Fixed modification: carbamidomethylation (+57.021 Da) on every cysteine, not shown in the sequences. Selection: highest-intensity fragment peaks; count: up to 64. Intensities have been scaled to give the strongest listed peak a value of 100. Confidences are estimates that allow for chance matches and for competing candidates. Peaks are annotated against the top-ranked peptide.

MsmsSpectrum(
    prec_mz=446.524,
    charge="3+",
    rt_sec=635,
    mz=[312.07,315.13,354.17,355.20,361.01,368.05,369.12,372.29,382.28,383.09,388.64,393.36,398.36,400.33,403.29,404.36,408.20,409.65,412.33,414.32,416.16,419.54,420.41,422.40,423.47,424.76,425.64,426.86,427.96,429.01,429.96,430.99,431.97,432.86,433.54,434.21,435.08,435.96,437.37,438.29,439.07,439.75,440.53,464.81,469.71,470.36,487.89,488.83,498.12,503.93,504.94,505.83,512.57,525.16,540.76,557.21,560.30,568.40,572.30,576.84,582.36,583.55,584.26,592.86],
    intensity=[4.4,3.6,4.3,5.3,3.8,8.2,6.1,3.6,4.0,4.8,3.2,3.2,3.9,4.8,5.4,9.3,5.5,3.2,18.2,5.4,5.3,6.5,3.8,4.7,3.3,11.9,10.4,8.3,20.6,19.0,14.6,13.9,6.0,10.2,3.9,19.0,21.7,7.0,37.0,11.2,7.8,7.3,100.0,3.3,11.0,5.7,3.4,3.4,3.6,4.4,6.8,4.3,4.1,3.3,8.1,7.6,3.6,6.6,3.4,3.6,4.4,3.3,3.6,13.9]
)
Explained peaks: y8++ (412.33), y9++ (469.71), y11++ (540.76), b6+ (572.30), parent-H2O+++ (440.53)
Best match: QEAADGHPAMSSH
Estimated confidence: 0.98
Molecular formula: C53H80N18O21S
Theoretical neutral mass: 1336.5466 Da
Explained intensity: 24%
Termini: one end was not made by the enzyme
Residues the ladder does not order: Q1-E2, H7-H13

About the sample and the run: Instrument and fragmentation method: Orbitrap Fusion ETD, CID. Low-resolution MS/MS; allow 0.5 m/z on fragment masses. These are synthetic peptides, not a digest.